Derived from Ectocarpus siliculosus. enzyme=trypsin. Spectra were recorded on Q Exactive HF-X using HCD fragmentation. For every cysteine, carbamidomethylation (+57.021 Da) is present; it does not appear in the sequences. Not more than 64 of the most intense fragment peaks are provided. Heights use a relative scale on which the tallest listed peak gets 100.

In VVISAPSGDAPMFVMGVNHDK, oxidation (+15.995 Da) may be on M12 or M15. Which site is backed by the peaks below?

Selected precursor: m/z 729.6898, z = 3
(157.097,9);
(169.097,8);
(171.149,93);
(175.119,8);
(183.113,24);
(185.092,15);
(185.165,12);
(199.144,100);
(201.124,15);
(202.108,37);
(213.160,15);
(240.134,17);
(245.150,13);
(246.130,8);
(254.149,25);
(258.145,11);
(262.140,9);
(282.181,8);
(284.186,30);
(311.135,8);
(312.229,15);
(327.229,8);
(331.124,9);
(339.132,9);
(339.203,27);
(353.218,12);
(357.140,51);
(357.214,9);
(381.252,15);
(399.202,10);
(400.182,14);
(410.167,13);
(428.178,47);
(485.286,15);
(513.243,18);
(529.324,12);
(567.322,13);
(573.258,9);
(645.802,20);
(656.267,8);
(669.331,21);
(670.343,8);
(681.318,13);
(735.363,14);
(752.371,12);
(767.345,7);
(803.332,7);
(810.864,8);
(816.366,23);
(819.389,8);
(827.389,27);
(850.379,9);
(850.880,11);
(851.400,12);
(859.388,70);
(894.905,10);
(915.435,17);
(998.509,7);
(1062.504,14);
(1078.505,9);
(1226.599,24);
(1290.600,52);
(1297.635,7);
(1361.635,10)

site: M15 | peptide: VVISAPSGDAPMFVM[Oxidation]GVNHDK. y7 at 816.366, y8 at 915.435 and y9 at 1062.504 can be explained by M15 but not by M12.

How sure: 99%
Peak identities: y2 = 262.140; y3 = 399.202; y4 = 513.243; y6 = 669.331; y7 = 816.366; y8 = 915.435; y9 = 1062.504; y11 = 1290.600; y11++ = 645.802; y12 = 1361.635; y12++ = 681.318; y14++ = 767.345; y15++ = 810.864; y16++ = 859.388; y17++ = 894.905; b2 = 199.144; b3 = 312.229; y7-CH4SO = 752.371; y9-CH4SO = 998.509; y11-CH4SO = 1226.599; y12-CH4SO = 1297.635; y16-CH4SO++ = 827.389; y16-H2O++ = 850.379; y16-NH3++ = 850.880; b4-H2O = 381.252; a2 = 171.149; internal GV = 157.097; internal AP = 169.097; internal IS-H2O = 183.113; internal PS = 185.092; internal VI-CO = 185.165; internal IS = 201.124; internal VI = 213.160; internal SGDA = 331.124; internal PSGD = 357.140; internal PSGDA = 428.178